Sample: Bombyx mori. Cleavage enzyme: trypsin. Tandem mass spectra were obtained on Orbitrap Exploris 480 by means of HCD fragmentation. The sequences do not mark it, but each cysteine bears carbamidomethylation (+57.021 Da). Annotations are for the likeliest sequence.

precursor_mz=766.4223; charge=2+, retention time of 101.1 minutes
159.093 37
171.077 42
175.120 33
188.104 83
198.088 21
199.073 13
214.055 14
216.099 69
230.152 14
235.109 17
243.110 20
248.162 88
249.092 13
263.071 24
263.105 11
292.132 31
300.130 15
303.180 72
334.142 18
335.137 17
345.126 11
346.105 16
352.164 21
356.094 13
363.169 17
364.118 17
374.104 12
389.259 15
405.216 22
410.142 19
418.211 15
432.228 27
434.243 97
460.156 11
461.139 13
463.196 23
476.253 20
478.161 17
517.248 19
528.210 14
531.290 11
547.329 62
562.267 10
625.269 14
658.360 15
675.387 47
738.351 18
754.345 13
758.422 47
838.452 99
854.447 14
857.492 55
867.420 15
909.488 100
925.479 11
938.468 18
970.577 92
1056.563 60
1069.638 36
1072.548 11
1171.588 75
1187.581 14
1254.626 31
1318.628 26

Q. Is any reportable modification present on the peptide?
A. Modifications to report: none.

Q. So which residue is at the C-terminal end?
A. Arginine, written R.

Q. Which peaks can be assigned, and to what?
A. 175.12 y1 +R, 303.18 y2 +Q, 418.21 y3 +D, 531.29 y4 +I, 758.42 y6 +NL, 857.49 y7 +V, 970.58 y8 +L, 1069.64 y9 +V, 335.14 b3 +YGN, 463.20 b4 +Q, 562.27 b5 +V, 300.13 internal-GNQ

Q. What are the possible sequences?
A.
* YGNQVLVNLIDQR (0.99)
Likely also present: NTM(+15.99)DFAYQLWTK (2+, m/z 767.36): 216.10 b2, 248.16 y2, 434.24 y3, 478.16 b4, 547.33 y4, 675.39 y5, 838.45 y6, 909.49 y7, 1056.56 y8, 1171.59 y9, 1318.63 y10